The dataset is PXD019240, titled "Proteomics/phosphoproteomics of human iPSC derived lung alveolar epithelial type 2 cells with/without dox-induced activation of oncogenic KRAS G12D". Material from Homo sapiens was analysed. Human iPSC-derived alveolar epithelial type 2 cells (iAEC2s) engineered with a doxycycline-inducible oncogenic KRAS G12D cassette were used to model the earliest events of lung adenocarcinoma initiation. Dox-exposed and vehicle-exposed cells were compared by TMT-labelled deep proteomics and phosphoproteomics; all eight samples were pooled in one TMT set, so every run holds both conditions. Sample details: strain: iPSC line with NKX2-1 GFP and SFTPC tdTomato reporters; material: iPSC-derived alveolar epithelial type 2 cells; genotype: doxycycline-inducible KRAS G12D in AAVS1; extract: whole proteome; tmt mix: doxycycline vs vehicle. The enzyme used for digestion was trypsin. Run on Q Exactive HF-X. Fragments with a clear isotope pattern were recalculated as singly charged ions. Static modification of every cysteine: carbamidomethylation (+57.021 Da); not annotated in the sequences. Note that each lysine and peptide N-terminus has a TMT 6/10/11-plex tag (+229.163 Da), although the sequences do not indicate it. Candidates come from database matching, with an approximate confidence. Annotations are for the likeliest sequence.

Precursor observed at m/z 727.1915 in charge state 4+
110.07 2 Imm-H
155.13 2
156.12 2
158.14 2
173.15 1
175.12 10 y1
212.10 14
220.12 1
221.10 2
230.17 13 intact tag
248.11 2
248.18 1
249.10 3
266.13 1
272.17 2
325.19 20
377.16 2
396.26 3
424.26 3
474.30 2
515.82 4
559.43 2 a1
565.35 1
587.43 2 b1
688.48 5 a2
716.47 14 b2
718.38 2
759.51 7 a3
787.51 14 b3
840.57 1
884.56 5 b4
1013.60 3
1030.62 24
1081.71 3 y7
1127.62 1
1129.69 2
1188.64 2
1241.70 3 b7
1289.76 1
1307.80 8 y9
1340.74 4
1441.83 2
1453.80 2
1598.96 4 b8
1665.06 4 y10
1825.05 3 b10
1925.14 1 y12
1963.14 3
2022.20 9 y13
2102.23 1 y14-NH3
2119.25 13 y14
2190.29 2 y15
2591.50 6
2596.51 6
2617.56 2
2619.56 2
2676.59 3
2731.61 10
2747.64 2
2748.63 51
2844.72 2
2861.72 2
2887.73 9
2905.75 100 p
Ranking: {"KEAPPMEKPEVVKTHLR": "firm"}
PTMs: only the fixed ones
Calculated mass: 2904.7394 Da
Precursor mass error: -0.9 ppm
Cleavages seen: 9 of 16
Measured neutral mass: 2904.737 Da
Order taken from the database: M6-E7, P9-E10, V11-L16